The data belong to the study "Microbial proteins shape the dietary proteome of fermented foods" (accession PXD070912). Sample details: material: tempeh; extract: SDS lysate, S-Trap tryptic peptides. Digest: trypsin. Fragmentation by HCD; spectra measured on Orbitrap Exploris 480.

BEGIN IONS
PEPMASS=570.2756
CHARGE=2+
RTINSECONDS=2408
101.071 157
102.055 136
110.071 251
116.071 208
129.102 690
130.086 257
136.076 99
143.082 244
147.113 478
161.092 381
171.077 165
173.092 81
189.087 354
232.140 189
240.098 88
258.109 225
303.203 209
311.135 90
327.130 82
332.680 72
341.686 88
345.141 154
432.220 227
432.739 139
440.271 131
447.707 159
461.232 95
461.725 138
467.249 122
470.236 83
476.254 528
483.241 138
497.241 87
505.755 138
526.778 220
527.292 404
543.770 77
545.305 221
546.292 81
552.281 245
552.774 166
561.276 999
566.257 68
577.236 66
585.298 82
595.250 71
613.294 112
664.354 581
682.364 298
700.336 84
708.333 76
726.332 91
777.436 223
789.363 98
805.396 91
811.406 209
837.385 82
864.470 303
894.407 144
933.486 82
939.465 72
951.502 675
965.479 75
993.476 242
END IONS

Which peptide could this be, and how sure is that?
EAQEHLAEGR
Match probability: 0.99

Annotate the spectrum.
232.140 y2, 432.220 y4, 545.305 y5, 682.364 y6, 341.686 y6++, 811.406 y7, 939.465 y8, 470.236 y8++, 505.755 y9++, 595.250 b5, 708.333 b6, 527.292 y5-H2O, 664.354 y6-H2O, 332.680 y6-H2O++, 461.232 y8-H2O++, 461.725 y8-NH3++, 993.476 y9-NH3, 497.241 y9-NH3++, 311.135 b3-H2O, 577.236 b5-H2O, 102.055 a1, 173.092 a2, 561.276 p-H2O++, 240.098 internal AEG-H2O, 258.109 internal AEG, 101.071 immonium Q, 110.071 immonium H

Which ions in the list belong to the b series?
b5 and b6.

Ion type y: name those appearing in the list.
y2, y4, y5, y6, y7, y8 and y9.

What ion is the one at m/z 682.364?
m/z 682.364: y6, the last 6 residues (HLAEGR), charge 1+.